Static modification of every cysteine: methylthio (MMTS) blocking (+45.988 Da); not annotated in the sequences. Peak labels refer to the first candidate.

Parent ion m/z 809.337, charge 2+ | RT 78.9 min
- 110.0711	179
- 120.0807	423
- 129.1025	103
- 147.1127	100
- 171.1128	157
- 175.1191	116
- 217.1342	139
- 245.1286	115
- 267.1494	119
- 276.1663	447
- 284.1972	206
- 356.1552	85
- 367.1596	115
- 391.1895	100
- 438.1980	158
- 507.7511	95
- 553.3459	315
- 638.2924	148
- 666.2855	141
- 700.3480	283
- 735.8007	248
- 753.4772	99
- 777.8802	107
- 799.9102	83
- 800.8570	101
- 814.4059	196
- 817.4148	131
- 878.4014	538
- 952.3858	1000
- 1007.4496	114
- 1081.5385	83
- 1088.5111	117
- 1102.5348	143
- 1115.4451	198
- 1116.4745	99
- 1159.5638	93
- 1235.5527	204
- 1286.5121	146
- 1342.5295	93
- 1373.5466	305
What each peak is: y1 +R = 175.1191, y2 +T = 276.1663, y3 +D = 391.1895, y8 = 952.3858, y9 +Y = 1115.4451, y11 +GN = 1286.5121, y12 +S = 1373.5466, y13++ +P = 735.8007, b2 +FP = 245.1286, b6 = 666.2855, a2 = 217.1342, a6 = 638.2924, internal-PSGN = 356.1552, imm(F) = 120.0807
Possible peptides:
  FPSGNYPSCLDDTR	99%
Chemical formula: C68H100N18O24S2; Cleavages seen: 8 of 13; Protein match: Glutathione S-transferase LANCL1 (Lancl1, Q9QX69)

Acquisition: Taxonomy: Rattus norvegicus. Protein digestion was performed with trypsin. The instrument in this experiment was Orbitrap Exploris 480; ions were fragmented by HCD.